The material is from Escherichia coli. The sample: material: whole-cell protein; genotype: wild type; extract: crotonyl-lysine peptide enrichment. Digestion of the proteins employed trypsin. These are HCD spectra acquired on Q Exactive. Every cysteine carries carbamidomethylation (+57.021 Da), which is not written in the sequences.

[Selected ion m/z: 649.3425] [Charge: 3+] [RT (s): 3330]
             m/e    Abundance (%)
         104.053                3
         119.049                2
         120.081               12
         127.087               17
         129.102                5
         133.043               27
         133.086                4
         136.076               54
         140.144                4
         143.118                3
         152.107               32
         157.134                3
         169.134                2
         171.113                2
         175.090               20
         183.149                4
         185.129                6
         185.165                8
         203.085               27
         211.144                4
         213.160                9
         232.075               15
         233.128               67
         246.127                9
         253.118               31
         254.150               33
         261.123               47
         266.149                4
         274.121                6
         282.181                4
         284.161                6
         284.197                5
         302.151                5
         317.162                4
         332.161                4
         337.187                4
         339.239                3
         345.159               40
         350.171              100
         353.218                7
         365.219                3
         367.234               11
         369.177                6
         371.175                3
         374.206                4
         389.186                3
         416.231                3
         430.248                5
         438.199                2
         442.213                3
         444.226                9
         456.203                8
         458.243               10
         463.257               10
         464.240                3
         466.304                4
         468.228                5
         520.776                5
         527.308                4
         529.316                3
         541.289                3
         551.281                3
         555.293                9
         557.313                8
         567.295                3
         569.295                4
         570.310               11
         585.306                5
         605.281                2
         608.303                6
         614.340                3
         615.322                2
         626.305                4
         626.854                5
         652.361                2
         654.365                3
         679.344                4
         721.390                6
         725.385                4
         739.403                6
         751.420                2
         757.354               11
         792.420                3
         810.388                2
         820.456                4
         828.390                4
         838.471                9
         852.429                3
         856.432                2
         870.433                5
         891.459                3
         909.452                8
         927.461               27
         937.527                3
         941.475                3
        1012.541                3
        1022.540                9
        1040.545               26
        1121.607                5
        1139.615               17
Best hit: AMVSK(+68.03)GDLGLVIACLPYA
Estimated probability: 0.99
Calculated monoisotopic mass: 1945.0053 Da
Backbone bonds with an ion: 13 of 17
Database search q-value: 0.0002
Protein match: Large ribosomal subunit protein bL35 (rpmI, P0A7Q2)
Measured neutral mass: 1945.006 Da
Stretches of unproven order: A1-M2, G6-D7, A13-C14, Y17-A18
Explained peaks: {"104.053": "Imm-M", "133.043": "Imm-C(cam)", "136.076": "Imm-Y", "143.118": "LG-CO internal", "157.134": "IA-CO internal", "171.113": "LG internal", "175.090": "a2", "183.149": "LP-CO internal", "185.129": "IA internal", "185.165": "LV-CO internal", "203.085": "b2", "211.144": "LP internal", "213.160": "LV internal", "232.075": "AC internal", "233.128": "PY-CO internal", "246.127": "CL-CO internal", "253.118": "y2", "254.150": "K(+68.03)G internal", "261.123": "PY internal", "266.149": "SK(+68.03)-H2O internal", "274.121": "CL internal", "284.161": "SK(+68.03) internal", "284.197": "LGL internal", "302.151": "b3", "332.161": "y3-H2O", "345.159": "IAC internal", "350.171": "y3", "369.177": "K(+68.03)GD internal", "371.175": "b4-H2O", "374.206": "LPY internal", "389.186": "b4", "442.213": "ACLP internal", "444.226": "VIAC internal", "458.243": "IACL internal", "463.257": "y4", "520.776": "b10++", "557.313": "a5", "567.295": "b5-H2O", "570.310": "b11++", "585.306": "b5", "626.854": "b12++", "757.354": "b7", "852.429": "b8-H2O", "870.433": "b8", "909.452": "b9-H2O", "927.461": "b9", "1022.540": "b10-H2O", "1040.545": "b10", "1121.607": "b11-H2O", "1139.615": "b11"}